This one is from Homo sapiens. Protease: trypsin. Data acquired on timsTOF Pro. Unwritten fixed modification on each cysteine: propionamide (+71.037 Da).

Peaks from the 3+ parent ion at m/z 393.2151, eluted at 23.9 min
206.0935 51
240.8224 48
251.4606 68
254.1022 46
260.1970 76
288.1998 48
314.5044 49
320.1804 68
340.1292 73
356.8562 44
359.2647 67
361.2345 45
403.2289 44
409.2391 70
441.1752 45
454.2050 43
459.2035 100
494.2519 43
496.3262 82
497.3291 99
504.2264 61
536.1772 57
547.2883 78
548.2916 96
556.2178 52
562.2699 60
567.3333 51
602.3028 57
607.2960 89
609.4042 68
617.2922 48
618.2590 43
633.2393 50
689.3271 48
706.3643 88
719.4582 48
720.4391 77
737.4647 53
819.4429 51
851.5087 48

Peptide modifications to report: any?
No modifications to list.

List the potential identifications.
DPNNQLHVIK (0.99)

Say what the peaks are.
y4 (496.33); y6-NH3 (720.44); y2 (260.20); y5 (609.40); y3 (359.26); y6 (737.46); y7 (851.51); b4 (441.18); internal PNNQ (454.21)

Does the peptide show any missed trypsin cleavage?
Missed sites: 0.

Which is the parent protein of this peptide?
Trafficking protein particle complex subunit 8 (TRAPPC8, Q9Y2L5), residues 57 to 66.

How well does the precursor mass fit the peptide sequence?
Computed m/z 393.2157, giving -1.4 ppm error.

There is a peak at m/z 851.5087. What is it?
The peak at m/z 851.5087 is assigned to y7, which represents the last 7 residues (NQLHVIK), charge 1+.